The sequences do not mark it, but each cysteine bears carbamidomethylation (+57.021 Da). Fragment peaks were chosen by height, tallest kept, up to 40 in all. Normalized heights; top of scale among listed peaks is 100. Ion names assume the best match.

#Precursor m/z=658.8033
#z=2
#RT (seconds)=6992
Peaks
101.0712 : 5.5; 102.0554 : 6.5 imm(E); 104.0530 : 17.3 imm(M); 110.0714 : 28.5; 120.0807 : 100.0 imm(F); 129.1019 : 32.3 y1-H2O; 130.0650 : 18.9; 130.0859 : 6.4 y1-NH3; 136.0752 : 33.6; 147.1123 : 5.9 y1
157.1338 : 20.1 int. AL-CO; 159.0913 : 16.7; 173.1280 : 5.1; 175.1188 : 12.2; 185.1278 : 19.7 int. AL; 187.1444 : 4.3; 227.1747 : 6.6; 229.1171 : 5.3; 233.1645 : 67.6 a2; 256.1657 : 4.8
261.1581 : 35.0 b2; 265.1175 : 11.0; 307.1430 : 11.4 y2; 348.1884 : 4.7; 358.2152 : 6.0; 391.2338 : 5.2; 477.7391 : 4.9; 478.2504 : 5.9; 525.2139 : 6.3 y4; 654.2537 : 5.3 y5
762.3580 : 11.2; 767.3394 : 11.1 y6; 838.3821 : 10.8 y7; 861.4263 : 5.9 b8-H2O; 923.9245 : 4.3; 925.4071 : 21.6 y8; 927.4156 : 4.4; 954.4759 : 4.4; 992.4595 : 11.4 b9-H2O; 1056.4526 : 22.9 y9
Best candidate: FLMSALESMCK [0.99]
Formula: C56H93N13O17S3
Monoisotopic mass: 1315.5975 Da
Precursor error: -4.1 ppm
Matched intensity: 67%
Backbone bonds with an ion: 8 of 10
Neutral mass: 1315.592 Da
Order taken from the database: F1-L2, S8-M9

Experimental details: Sample source (organism): Homo sapiens. Fragmentation technique: HCD.